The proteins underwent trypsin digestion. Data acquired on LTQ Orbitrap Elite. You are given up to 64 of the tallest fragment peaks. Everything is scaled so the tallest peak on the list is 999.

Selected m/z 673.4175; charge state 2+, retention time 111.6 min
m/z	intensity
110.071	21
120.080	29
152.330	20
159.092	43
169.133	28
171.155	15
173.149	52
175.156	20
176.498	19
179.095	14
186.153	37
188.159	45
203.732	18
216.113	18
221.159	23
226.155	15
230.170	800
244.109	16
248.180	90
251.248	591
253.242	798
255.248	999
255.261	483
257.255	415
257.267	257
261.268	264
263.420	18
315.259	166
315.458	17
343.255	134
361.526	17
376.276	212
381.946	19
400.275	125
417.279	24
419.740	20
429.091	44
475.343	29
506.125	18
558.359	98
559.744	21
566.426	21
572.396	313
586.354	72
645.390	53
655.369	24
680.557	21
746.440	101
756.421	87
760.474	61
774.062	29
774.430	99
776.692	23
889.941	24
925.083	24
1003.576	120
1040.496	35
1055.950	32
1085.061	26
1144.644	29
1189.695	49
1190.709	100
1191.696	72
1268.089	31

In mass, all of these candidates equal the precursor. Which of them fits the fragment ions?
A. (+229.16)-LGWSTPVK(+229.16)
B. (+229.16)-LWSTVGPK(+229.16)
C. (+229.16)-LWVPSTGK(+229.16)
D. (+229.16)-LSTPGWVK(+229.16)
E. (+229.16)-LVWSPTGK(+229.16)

Choose A, (+229.16)-LGWSTPVK(+229.16). Compare the matched b and y ions: 9 for A, 3 for B, 3 for C, 4 for D and 3 for E.

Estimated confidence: confident
Fragment matches: {"159.092": "Imm-W", "230.170": "cleaved tag", "315.259": "a1", "343.255": "b1", "376.276": "y1", "400.275": "b2", "475.343": "y2", "558.359": "a3", "572.396": "y3", "586.354": "b3", "746.440": "a5", "756.421": "b5-H2O", "760.474": "y5", "774.430": "b5", "1003.576": "y7"}